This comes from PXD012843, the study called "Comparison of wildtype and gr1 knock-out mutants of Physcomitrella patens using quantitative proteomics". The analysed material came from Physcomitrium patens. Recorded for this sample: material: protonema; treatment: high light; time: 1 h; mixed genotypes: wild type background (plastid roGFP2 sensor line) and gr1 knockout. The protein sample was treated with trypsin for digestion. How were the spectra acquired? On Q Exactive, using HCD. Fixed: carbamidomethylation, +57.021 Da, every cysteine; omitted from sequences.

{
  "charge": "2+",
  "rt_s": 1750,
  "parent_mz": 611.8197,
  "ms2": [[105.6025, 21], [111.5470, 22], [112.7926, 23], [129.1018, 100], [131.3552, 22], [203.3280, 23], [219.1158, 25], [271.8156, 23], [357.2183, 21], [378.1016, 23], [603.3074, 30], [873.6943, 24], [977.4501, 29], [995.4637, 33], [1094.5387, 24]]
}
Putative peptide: KVEADKEFEK
Reliability: 90%
PTMs: none | Chemical formula: C54H87N13O19 | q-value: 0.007 | Source protein: Hyaluronan/mRNA-binding protein domain-containing protein (LOC112293191, A9U338) | Position in protein: 274-283 | Organism: Physcomitrium patens | Observed mass: 1221.625 Da | Order not fixed by the main ion series: A4-K10
Labelled peaks: 129.10 [y1-H2O] | 357.22 [b3] | 603.31 [prec-NH3^2+] | 977.45 [y8-H2O] | 995.46 [y8] | 1094.54 [y9]